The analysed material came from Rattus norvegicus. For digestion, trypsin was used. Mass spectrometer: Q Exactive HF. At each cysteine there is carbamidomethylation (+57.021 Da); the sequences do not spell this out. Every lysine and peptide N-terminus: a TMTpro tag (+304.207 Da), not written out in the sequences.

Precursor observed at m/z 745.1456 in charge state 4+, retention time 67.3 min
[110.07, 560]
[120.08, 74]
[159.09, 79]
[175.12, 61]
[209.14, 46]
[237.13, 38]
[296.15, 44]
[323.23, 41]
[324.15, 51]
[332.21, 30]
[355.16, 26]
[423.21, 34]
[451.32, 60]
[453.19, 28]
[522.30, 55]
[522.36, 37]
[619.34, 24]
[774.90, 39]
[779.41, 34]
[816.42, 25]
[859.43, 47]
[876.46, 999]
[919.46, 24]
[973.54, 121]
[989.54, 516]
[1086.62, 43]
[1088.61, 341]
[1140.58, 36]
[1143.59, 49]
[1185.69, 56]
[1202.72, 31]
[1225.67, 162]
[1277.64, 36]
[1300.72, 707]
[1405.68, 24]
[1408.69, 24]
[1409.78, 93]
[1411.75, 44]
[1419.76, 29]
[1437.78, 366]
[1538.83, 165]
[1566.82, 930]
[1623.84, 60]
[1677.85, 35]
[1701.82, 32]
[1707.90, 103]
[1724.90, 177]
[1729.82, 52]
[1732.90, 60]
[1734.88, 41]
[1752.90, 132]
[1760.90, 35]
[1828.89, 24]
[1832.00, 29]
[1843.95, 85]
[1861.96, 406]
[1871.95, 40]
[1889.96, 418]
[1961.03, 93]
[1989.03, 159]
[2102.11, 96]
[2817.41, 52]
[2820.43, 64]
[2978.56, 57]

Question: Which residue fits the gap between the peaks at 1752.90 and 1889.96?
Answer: Taking the difference yields 137.06, in agreement with histidine (H), residue mass 137.06.

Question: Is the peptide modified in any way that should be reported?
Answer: No modification to report.

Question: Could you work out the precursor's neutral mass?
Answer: The calculation (m/z − 1.00728) × 4 returns 2976.553 Da.

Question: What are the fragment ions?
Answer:
m/z 110.07: H immonium
m/z 120.08: F immonium
m/z 159.09: W immonium
m/z 175.12: y(1)
m/z 209.14: internal HV-CO
m/z 237.13: internal HV
m/z 296.15: internal WH-CO
m/z 324.15: internal WH
m/z 355.16: internal PQE
m/z 423.21: internal WHV
m/z 453.19: internal HEW
m/z 522.30: y(4)
m/z 774.90: b(11)-H2O²⁺
m/z 779.41: y(6)
m/z 859.43: y(7)-NH3
m/z 876.46: y(7)
m/z 973.54: b(6)
m/z 989.54: y(8)
m/z 1086.62: b(7)
m/z 1088.61: y(9)
m/z 1185.69: b(8)
m/z 1225.67: y(10)
m/z 1277.64: y(21)-H2O²⁺
m/z 1300.72: b(9)
m/z 1409.78: a(10)
m/z 1411.75: y(11)
m/z 1419.76: b(10)-H2O
m/z 1437.78: b(10)
m/z 1538.83: a(11)
m/z 1566.82: b(11)
m/z 1677.85: y(13)
m/z 1724.90: a(12)
m/z 1734.88: b(12)-H2O
m/z 1752.90: b(12)
m/z 1861.96: a(13)
m/z 1871.95: b(13)-H2O
m/z 1889.96: b(13)
m/z 1961.03: a(14)
m/z 1989.03: b(14)
m/z 2102.11: b(15)

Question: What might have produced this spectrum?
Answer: TRPAQDLVDHEWHVLPQESIFR
Confidence in the match: 99%

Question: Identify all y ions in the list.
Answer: y1, y4, y6, y7, y8, y9, y10, y11 and y13.